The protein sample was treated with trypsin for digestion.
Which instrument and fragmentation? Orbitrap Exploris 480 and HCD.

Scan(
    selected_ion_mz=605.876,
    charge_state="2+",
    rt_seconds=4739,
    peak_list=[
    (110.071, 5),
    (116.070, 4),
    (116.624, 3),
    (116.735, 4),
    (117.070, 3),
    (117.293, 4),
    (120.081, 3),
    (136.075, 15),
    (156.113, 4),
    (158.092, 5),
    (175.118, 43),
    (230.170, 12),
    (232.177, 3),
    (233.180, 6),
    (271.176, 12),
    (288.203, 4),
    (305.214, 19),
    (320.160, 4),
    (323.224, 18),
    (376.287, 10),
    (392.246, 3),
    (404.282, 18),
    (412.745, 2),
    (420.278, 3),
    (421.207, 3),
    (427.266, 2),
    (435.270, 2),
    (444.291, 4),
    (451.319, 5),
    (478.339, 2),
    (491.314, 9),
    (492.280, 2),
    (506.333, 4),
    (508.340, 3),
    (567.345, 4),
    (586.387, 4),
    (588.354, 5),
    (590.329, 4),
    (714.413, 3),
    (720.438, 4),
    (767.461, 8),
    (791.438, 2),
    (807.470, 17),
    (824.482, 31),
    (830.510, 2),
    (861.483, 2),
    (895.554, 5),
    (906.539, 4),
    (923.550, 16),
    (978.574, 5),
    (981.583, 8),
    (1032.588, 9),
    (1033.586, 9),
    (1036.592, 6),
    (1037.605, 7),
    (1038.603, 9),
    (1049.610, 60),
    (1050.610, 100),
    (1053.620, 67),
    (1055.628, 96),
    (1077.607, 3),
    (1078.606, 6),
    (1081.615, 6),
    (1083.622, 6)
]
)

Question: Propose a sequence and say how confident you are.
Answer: (tmtpro)-VSIYGVIR
P(correct): 99%

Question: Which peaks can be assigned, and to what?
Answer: 175.118 -> y1+; 288.203 -> y2+; 444.291 -> y4+; 720.438 -> y6+; 807.470 -> y7+; 404.282 -> b1+; 491.314 -> b2+; 767.461 -> b4+; 824.482 -> b5+; 923.550 -> b6+; 158.092 -> y1-NH3+; 271.176 -> y2-NH3+; 427.266 -> y4-NH3+; 590.329 -> y5-NH3+; 586.387 -> b3-H2O+; 376.287 -> a1+; 895.554 -> a6+; 320.160 -> int. YGV; 421.207 -> int. SIYG; 136.075 -> imm. Y; 305.214 -> cleaved tag